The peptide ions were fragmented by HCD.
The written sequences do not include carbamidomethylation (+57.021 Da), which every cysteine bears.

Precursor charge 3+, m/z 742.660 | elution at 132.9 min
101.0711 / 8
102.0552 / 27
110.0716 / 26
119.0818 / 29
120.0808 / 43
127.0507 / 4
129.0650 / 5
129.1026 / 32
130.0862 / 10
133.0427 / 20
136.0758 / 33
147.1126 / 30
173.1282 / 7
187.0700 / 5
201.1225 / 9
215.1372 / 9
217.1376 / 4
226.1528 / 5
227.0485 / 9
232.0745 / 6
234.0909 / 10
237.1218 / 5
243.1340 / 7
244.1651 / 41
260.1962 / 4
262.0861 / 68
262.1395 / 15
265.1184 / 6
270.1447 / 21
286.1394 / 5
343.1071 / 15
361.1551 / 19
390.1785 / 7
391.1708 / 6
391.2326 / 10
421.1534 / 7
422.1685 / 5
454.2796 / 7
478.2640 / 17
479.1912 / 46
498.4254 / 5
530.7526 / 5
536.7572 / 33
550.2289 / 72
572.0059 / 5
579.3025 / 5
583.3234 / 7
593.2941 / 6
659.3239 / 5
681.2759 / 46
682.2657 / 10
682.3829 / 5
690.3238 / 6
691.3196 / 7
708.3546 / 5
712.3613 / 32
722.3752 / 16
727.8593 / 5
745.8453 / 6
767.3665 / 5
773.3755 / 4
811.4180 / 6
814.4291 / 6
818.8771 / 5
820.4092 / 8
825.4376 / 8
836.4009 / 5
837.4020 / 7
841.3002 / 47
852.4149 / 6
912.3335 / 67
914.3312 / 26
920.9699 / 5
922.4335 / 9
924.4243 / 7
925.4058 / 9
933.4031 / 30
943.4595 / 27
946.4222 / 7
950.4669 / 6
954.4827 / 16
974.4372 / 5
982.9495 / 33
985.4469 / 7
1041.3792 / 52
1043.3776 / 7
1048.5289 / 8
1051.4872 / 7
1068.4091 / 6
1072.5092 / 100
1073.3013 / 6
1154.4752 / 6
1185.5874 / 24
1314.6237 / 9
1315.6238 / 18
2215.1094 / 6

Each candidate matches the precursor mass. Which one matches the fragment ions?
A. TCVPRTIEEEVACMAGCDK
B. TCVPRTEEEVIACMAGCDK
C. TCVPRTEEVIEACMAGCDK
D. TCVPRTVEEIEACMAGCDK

It's D: TCVPRTVEEIEACMAGCDK. Tally of matched b and y ions: 14 for A, 14 for B, 20 for C and 22 for D.

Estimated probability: 99%
Ion assignments:
y1	147.1126
y2	262.1395
y3	422.1685
y4	479.1912
y5	550.2289
y6	681.2759
y7	841.3002
y7^2+	421.1534
y8	912.3335
y9	1041.3792
y10	1154.4752
y16^2+	933.4031
y17^2+	982.9495
b2	262.0861
b3	361.1551
b7	814.4291
b8	943.4595
b9	1072.5092
b9^2+	536.7572
b10	1185.5874
b10^2+	593.2941
b11	1314.6237
y1-18	129.1026
y1-17	130.0862
y16-18^2+	924.4243
y17-17^2+	974.4372
a2	234.0909
internal AG-28	101.0711
internal AG	129.0650
internal TV-28	173.1282
internal TV	201.1225
internal EI-28	215.1372
internal AC	232.0745
internal EI	243.1340
internal VPRT	454.2796
internal PRTVE	583.3234
internal PRTVEE	712.3613
imm E	102.0552
imm C(cam)	133.0427